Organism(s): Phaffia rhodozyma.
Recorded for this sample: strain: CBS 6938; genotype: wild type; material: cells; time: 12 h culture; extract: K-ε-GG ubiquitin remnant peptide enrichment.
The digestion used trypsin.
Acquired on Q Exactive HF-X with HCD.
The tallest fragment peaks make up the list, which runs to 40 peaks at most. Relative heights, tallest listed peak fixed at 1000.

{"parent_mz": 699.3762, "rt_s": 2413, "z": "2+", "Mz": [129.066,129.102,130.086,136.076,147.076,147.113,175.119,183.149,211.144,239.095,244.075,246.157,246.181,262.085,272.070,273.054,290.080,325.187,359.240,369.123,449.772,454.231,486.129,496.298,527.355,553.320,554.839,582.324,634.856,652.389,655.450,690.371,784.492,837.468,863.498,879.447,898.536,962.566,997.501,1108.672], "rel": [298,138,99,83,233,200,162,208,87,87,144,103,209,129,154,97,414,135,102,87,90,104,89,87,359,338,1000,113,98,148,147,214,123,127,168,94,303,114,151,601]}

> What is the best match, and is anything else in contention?
EC(+57.02)PLNEKPAIVK
Certainty: 99%
Competing matches: none in contention

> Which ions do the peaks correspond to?
129.102 y1-H2O, 130.086 y1-NH3, 147.113 y1, 183.149 PL-CO internal, 211.144 PL internal, 246.181 y2, 262.085 a2, 272.070 b2-H2O, 290.080 b2, 325.187 PLN internal, 369.123 b3-H2O, 449.772 y8++, 454.231 PLNE internal, 527.355 y5, 554.839 y10++, 582.324 PLNEK internal, 634.856 y11++, 655.450 y6, 690.371 prec-H2O++, 784.492 y7, 898.536 y8, 1108.672 y10

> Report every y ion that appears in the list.
y1, y2, y5, y6, y7, y8, y10 and y11.